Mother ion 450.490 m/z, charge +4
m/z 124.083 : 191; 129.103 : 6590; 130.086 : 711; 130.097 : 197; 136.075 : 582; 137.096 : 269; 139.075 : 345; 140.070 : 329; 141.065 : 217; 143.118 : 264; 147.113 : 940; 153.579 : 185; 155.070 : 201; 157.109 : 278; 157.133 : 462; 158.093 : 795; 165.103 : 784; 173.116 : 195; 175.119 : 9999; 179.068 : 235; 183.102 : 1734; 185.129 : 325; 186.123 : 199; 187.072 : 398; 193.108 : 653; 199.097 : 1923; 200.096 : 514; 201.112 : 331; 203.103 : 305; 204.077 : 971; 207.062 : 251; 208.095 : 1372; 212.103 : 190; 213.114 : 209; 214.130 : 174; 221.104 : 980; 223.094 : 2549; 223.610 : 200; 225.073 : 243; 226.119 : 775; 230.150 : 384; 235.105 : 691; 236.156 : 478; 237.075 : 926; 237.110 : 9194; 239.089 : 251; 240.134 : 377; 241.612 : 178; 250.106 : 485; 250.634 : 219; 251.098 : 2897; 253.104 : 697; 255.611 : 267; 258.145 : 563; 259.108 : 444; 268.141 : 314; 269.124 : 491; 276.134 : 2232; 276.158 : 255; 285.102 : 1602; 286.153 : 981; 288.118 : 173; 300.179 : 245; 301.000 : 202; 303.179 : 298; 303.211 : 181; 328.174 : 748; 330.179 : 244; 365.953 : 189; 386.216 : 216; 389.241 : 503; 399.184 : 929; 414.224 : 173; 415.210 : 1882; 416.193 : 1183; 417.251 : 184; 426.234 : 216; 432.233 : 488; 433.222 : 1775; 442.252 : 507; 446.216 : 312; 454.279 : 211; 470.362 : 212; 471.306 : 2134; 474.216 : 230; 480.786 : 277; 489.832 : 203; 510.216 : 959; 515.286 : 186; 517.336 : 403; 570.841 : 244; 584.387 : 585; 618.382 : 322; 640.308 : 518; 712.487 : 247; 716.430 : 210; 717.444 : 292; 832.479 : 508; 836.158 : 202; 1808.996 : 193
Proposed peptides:
* HM(ox)PQVTEKDVTKLEK [high, 90%]
Modifications: oxidation on M2 | Intensity explained: 19% | Taxon: Nitrospira moscoviensis | Order not fixed by the main ion series: H1-M2, P3-Q4, V5-E7
What each peak is: y1-H2O 129.103; y1-NH3 130.086; y1 147.113; y4^3 173.116; b2-CH4SO 221.104; b4^2 255.611; y2-H2O 258.145; y2 276.158; b2 285.102; y3 389.241; b4-CH4SO 446.216; y8^2 480.786; b4 510.216; y4 517.336; y5 618.382; y6 717.444; y7 832.479

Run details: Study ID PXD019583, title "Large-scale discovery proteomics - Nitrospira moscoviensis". Material from Nitrospira moscoviensis was analysed. Experimental condition: strain: M-1; genome: NZ_CP011801.1; material: cells; medium: NOB mineral salts medium with nitrite; setting: membrane bioreactor, steady state; extract: membrane protein fraction (DDM solubilised). Proteins were cut into peptides with trypsin. The instrument in this experiment was Q Exactive.